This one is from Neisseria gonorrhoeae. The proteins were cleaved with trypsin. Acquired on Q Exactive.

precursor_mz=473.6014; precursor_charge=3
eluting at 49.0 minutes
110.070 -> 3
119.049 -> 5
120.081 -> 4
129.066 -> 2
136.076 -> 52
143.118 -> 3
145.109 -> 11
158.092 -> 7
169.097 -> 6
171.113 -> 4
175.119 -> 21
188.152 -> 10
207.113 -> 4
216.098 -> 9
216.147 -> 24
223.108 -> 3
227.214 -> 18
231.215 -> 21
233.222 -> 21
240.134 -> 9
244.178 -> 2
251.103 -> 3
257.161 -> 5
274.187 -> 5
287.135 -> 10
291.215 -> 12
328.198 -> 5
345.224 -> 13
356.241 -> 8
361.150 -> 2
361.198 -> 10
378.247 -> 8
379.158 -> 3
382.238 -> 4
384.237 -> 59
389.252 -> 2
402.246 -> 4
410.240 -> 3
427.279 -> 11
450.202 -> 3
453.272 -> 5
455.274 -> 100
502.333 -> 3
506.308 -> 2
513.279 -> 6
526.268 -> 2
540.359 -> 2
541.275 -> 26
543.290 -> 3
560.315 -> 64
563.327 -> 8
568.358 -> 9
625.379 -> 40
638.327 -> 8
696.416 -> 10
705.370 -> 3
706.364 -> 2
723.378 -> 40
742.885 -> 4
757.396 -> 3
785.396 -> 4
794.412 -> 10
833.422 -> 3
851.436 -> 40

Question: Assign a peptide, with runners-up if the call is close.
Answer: (itraq4)-APAAIGAYSQAVR (99%)

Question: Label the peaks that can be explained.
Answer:
y1: 175.119
y2: 274.187
y3: 345.224
y5: 560.315
y6: 723.378
y7: 794.412
y8: 851.436
b1: 216.147
b3: 384.237
b4: 455.274
b5: 568.358
b6: 625.379
b7: 696.416
y1-NH3: 158.092
y2-NH3: 257.161
y3-NH3: 328.198
y5-NH3: 543.290
y6-H2O: 705.370
y8-H2O: 833.422
a1: 188.152
a3: 356.241
a4: 427.279
a5: 540.359
internal GA: 129.066
internal IG-CO: 143.118
internal PA: 169.097
internal IG: 171.113
internal SQ: 216.098
internal YS-CO: 223.108
internal PAA: 240.134
internal YS: 251.103
internal SQA: 287.135
internal YSQ-H2O: 361.150
internal YSQ: 379.158
internal PAAIG: 410.240
internal AYSQ: 450.202
Y immonium: 136.076
tag ion: 145.109

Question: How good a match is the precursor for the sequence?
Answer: theoretical_mz=473.6006; error=+1.7 ppm.